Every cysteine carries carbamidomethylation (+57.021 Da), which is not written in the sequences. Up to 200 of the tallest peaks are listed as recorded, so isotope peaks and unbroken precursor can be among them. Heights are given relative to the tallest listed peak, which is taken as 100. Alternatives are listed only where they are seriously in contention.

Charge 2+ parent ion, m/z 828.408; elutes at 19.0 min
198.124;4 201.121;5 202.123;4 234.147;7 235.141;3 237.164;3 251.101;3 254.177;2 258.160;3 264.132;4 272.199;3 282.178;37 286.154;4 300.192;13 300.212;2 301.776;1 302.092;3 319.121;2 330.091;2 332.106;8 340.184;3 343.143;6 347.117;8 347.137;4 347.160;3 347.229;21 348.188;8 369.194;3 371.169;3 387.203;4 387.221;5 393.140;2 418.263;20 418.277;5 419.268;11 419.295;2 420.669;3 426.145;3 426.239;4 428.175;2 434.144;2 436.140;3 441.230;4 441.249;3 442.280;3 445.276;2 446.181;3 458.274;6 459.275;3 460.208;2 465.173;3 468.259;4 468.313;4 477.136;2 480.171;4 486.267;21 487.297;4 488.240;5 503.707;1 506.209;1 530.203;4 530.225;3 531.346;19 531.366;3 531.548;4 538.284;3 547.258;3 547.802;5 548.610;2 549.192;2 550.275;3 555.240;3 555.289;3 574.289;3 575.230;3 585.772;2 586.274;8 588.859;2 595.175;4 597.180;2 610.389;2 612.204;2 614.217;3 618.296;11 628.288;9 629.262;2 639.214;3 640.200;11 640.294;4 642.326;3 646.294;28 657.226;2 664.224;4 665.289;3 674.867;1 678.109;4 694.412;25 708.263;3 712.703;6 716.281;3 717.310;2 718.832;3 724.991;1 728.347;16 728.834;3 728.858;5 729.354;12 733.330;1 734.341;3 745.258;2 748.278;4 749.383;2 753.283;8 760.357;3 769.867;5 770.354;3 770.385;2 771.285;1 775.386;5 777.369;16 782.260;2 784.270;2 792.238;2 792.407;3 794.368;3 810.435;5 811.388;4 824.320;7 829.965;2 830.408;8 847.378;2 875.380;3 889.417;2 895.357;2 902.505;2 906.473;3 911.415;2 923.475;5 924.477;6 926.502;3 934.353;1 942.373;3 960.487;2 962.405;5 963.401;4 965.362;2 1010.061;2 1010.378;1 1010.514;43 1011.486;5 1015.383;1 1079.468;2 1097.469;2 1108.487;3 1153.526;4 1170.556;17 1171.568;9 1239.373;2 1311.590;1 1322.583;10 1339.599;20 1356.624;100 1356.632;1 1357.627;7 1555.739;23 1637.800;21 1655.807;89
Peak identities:
- 234.147: y2 +SK
- 347.229: y3 +L
- 418.263: y4 +A
- 531.346: y5 +L
- 694.412: y6 +Y
- 923.475: y8 +ND
- 1010.514: y9 +S
- 1170.556: y10 +C
- 585.772: y10++
- 1356.624: y11 +W
- 728.347: y12++ +V
- 201.121: b2 +VT
- 300.192: b3 +V
- 486.267: b4 +W
- 646.294: b5 +C
- 733.330: b6 +S
- 847.378: b7 +N
- 962.405: b8 +D
- 792.407: y7-NH3
- 906.473: y8-NH3
- 1153.526: y10-NH3
- 1339.599: y11-NH3
- 769.867: y13-H2O++
- 770.354: y13-NH3++
- 282.178: b3-H2O
- 468.259: b4-H2O
- 628.288: b5-H2O
- 272.199: a3
- 458.274: a4
- 1655.807: precursor
- 258.160: int(VW-CO)
- 286.154: int(VW)
- 319.121: int(WC-CO)
- 347.117: int(WC)
- 348.188: int(YLA)
- 369.194: int(TVW-H2O)
- 387.203: int(TVW)
- 393.140: int(NDY)
- 446.181: int(VWC)
- 477.136: int(CSND)
- 480.171: int(SNDY)
- 419.268: y4 M+1
- 459.275: a4 M+1
- 963.401: b8 M+1
- 1171.568: y10 M+1
- 1357.627: y11 M+1
Ranking: {"VTVWCSNDYLALSK": "almost certain"}
Calculated mass: 1654.8025 Da
Explained intensity: 57%
Cleavages seen: 11 of 13
Measured neutral mass: 1654.801 Da
Order not shown by the fragments: V1-T2, S13-K14

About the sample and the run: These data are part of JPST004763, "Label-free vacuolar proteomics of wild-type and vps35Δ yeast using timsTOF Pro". Sample species: Saccharomyces cerevisiae. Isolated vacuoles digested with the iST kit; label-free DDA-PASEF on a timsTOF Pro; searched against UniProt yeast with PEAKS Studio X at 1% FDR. Recorded for this sample: strain: BY4741; material: isolated vacuoles; genotype: vps35 deletion; time: stationary phase. The proteins underwent trypsin digestion. These spectra were measured on timsTOF Pro.